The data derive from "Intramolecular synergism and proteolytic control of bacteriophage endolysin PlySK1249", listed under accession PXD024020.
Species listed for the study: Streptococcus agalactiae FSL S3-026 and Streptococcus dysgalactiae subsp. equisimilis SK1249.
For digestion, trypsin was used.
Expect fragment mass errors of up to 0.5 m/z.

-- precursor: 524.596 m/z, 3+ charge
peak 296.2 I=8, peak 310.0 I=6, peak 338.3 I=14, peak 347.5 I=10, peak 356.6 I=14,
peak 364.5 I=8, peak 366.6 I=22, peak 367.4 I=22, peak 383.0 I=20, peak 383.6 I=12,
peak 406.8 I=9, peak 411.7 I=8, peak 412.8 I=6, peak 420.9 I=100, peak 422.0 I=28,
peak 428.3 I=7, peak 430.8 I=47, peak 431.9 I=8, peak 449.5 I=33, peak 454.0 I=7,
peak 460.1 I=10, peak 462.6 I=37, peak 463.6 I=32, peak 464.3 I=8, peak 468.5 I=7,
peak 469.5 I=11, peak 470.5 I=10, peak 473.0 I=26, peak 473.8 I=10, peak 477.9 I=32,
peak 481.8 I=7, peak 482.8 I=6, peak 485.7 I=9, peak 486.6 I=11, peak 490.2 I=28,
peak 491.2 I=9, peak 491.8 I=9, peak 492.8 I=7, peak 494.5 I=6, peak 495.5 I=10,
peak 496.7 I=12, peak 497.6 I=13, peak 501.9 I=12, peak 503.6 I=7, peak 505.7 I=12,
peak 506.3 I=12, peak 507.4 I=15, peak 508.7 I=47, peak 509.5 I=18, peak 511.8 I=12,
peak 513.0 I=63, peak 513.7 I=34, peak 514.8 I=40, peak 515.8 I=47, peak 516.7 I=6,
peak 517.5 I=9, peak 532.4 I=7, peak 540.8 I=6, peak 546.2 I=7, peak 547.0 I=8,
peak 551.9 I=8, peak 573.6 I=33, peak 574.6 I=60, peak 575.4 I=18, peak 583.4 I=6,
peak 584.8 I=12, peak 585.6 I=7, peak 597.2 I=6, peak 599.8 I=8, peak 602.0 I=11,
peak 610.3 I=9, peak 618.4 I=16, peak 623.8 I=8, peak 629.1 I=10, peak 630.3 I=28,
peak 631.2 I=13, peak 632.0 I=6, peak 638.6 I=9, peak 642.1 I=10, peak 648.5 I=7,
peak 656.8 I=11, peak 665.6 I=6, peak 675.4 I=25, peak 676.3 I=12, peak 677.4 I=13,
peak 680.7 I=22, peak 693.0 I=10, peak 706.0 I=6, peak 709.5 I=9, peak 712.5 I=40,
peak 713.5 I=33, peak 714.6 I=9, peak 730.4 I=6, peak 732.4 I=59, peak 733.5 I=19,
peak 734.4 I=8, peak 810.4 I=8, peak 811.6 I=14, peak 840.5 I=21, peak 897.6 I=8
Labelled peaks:
* 490.2 = y(4)+
* 618.4 = y(5)+ +Q
* 675.4 = y(6)+ +G
* 732.4 = y(7)+ +G
* 366.6 = y(7)++
* 430.8 = y(8)++ +Q
* 495.5 = y(9)++ +E
* 296.2 = b(3)+ +VPV
* 583.4 = b(5)+ +WT
* 712.5 = b(6)+ +E
* 840.5 = b(7)+ +Q
* 420.9 = b(7)++
* 897.6 = b(8)+ +G
* 449.5 = b(8)++
* 477.9 = b(9)++ +G
* 656.8 = b(12)++ +QDD
* 464.3 = b(4)-H2O+
* 491.2 = y(4)+ iso1
* 676.3 = y(6)+ iso1
* 733.5 = y(7)+ iso1
Likeliest peptide: VPVWTEQGGQDDIK, 0.99
Modifications: none
Molecular formula: C69H106N18O24
Explained intensity: 31%
Backbone bonds with an ion: 8 of 13
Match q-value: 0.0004
Residues the ladder does not order: V1-V3, W4-T5, I13-K14